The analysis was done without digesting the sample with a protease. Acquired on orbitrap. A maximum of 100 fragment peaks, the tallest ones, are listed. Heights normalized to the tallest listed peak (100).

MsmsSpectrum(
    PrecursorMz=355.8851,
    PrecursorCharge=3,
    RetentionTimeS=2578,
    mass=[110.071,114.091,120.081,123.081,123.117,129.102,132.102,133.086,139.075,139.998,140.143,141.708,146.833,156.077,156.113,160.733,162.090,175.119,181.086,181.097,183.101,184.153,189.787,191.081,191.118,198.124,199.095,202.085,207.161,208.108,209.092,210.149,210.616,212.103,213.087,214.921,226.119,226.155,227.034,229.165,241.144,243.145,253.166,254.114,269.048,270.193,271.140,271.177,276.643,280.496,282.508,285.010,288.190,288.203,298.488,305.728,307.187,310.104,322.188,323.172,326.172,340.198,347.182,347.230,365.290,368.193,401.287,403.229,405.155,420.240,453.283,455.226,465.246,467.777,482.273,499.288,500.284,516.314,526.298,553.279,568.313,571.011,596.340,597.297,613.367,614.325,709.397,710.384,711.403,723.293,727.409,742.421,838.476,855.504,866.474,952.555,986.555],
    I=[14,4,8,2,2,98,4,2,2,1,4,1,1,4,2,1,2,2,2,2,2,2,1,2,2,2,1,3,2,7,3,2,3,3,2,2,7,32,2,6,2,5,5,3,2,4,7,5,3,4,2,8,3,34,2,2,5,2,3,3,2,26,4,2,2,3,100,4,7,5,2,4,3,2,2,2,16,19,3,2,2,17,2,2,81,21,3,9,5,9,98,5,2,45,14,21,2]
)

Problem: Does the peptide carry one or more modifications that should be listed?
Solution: No reportable modification.

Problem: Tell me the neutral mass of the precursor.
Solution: Neutral mass: 1064.633 Da; formula: (m/z − 1.00728) × 3.

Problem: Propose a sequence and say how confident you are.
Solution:
1. LPKNPDLRI (confidence 0.99)

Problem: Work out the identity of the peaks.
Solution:
401.29: y3
727.41: y6
613.37: y5
855.50: y7
288.20: y2
226.16: internal PK
340.20: internal PKN
952.56: y8
516.31: y4
710.38: y6-NH3
243.15: internal KN
307.19: y5 2+
271.18: y2-NH3
270.19: y2-H2O
114.09: y1-H2O
455.23: internal KNPD
132.10: y1
212.10: internal NP
709.40: y6-H2O
838.48: y7-NH3
596.34: y5-NH3
499.29: y4-NH3
453.28: b4
482.27: internal PDLR
467.78: b8 2+
213.09: internal PD
326.17: internal PDL

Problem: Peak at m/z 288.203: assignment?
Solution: mz=288.203; ion=y2; description=the last 2 residues (RI), charge 1+